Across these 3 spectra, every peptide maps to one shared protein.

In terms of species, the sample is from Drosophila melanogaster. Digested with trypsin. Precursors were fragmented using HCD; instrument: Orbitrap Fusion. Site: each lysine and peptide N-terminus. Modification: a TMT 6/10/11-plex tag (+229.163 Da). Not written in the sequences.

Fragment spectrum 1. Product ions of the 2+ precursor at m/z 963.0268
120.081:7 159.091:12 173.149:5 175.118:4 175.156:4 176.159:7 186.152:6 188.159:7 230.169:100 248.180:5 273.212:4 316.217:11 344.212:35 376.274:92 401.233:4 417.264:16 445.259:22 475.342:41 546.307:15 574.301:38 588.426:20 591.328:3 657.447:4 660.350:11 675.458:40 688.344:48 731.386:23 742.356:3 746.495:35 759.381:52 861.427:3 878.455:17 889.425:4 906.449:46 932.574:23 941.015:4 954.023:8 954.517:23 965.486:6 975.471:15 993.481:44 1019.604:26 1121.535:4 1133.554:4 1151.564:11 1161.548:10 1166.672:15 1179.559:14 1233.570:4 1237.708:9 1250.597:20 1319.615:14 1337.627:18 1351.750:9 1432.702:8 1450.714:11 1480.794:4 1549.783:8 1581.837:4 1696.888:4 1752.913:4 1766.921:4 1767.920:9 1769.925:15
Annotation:
376.274  y1 +K
475.342  y2 +V
588.426  y3 +L
675.458  y4 +S
746.495  y5 +A
932.574  y6 +W
1019.604  y7 +S
1166.672  y8 +F
1237.708  y9 +A
1351.750  y10 +N
1480.794  y11 +E
1581.837  y12 +T
344.212  b1 +N
445.259  b2 +T
574.301  b3 +E
688.344  b4 +N
759.381  b5 +A
906.449  b6 +F
993.481  b7 +S
1179.559  b8 +W
1250.597  b9 +A
1337.627  b10 +S
1450.714  b11 +L
1549.783  b12 +V
657.447  y4-H2O
742.356  b5-NH3
889.425  b6-NH3
975.471  b7-H2O
1161.548  b8-H2O
1233.570  b9-NH3
1319.615  b10-H2O
1432.702  b11-H2O
316.217  a1
417.264  a2
546.307  a3
660.350  a4
731.386  a5
878.455  a6
965.486  a7
1151.564  a8
954.023  prec-H2O^2+
954.517  prec-NH3^2+
120.081  imm. F
159.091  imm. W
230.169  whole tag
Putative IDs:
1. NTENAFSWASLVK	99%

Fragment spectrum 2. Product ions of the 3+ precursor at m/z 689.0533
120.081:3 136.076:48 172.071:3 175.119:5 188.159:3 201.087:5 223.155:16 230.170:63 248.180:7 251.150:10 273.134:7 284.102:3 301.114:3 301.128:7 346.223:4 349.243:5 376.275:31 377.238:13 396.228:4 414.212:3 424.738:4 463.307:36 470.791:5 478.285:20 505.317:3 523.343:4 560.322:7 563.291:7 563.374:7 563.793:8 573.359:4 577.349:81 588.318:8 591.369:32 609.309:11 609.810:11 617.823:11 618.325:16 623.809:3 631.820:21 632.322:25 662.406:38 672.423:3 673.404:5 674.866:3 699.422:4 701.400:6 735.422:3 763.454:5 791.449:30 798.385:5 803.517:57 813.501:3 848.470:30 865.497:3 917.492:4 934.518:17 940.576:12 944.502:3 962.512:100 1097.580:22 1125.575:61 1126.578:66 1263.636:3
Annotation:
376.275  y1 +K
463.307  y2 +S
577.349  y3 +N
803.517  y5 +II
940.576  y6 +H
470.791  y6^2+
377.238  b1 +F
478.285  b2 +T
591.369  b3 +I
662.406  b4 +A
791.449  b5 +E
848.470  b6 +G
962.512  b7 +N
1125.575  b8 +Y
631.820  b9^2+ +H
223.155  y2-H2O^2+
560.322  y3-NH3
672.423  y4-H2O
673.404  y4-NH3
573.359  b3-H2O
944.502  b7-H2O
349.243  a1
563.374  a3
763.454  a5
934.518  a7
1097.580  a8
172.071  int. GN
201.087  int. AE
251.150  int. HI
273.134  int. YH-CO
301.114  int. EGN
301.128  int. YH
414.212  int. YHI
120.081  imm. F
136.076  imm. Y
230.170  whole tag
632.322  b9^2+ M+1
1126.578  b8 M+1
Putative IDs:
1. FTIAEGNYHIINSK	99%

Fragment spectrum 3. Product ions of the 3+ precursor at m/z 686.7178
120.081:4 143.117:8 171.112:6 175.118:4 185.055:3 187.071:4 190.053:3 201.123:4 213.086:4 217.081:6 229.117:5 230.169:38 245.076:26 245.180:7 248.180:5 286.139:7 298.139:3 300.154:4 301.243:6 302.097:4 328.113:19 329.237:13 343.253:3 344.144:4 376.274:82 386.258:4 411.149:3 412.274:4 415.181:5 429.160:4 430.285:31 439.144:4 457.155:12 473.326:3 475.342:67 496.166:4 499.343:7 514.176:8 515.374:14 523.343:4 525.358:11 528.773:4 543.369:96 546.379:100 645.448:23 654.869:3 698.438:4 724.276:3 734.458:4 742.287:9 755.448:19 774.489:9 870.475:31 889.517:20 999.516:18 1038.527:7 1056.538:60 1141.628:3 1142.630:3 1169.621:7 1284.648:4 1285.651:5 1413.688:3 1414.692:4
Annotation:
376.274  y1 +K
475.342  y2 +V
546.379  y3 +A
645.448  y4 +V
774.489  y5 +E
889.517  y6 +D
329.237  b1 +V
430.285  b2 +T
543.369  b3 +I
755.448  b5 +PD
870.475  b6 +D
999.516  b7 +E
1056.538  b8 +G
1169.621  b9 +I
1284.648  b10 +D
1413.688  b11 +E
412.274  b2-H2O
525.358  b3-H2O
1038.527  b8-H2O
301.243  a1
515.374  a3
1141.628  a9
143.117  int. GI-CO
171.112  int. GI
187.071  int. EG
201.123  int. ID-CO
213.086  int. PD
217.081  int. DE-CO
229.117  int. ID
245.076  int. DE
286.139  int. GID
300.154  int. EGI
302.097  int. DEG
328.113  int. PDD
344.144  int. DEV
415.181  int. DEGI
457.155  int. PDDE
514.176  int. PDDEG
230.169  whole tag
1142.630  a9 M+1
1285.651  b10 M+1
1414.692  b11 M+1
Putative IDs:
1. VTIPDDEGIDEVAVK	99%

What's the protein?
Muscle-specific protein 300 kDa, isoform G (Msp300, M9MRJ4).